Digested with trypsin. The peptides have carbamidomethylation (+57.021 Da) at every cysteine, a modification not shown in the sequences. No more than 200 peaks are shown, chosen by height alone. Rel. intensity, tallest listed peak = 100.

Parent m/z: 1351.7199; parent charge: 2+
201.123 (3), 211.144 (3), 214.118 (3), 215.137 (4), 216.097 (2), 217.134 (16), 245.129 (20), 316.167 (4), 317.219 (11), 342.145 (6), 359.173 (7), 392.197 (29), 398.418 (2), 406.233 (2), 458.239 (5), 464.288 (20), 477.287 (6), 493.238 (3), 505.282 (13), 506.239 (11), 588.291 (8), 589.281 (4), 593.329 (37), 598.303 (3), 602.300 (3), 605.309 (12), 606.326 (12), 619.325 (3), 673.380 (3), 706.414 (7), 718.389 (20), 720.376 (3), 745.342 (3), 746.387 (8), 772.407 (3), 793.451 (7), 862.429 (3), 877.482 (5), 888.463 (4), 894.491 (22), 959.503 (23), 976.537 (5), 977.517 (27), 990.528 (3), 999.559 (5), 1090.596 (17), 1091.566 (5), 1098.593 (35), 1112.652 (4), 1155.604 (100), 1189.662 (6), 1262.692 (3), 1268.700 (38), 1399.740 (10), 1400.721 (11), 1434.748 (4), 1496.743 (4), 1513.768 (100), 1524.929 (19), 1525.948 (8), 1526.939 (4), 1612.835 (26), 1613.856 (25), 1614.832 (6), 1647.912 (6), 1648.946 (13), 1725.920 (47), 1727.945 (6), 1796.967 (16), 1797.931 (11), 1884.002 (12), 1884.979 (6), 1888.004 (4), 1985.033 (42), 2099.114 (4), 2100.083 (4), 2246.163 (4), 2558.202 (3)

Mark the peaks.
y3 +GIK = 317.22, y4 +F = 464.29, y5 +E = 593.33, y6 +I = 706.41, y7 +S = 793.45, y8 +T = 894.49, y10 +GF = 1098.59, y11 +G = 1155.60, y12 +I = 1268.70, y13 +M = 1399.74, y14 +N = 1513.77, y15 +V = 1612.84, y16 +L = 1725.92, y17 +A = 1796.97, y18 +S = 1884.00, y19 +T = 1985.03, b2 +VN = 214.12, b4 +PF = 458.24, b5 +F = 605.31, b6 +I = 718.39, b9 +TSA = 977.52, b10 +L = 1090.60, b11 +V = 1189.66, b13 +NM = 1434.75, y8-NH3 = 877.48, y14-NH3 = 1496.74, b5-NH3 = 588.29, b8-H2O = 888.46, b9-H2O = 959.50, int SI = 201.12, int IT = 215.14, int PF-CO = 217.13, int PF = 245.13, int NPF = 359.17, int PFF = 392.20, int PFFI = 505.28, int NPFF = 506.24, int PFFIT = 606.33

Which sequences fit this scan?
VNPFFITSALVNMIGGFTSIEFGIK, confident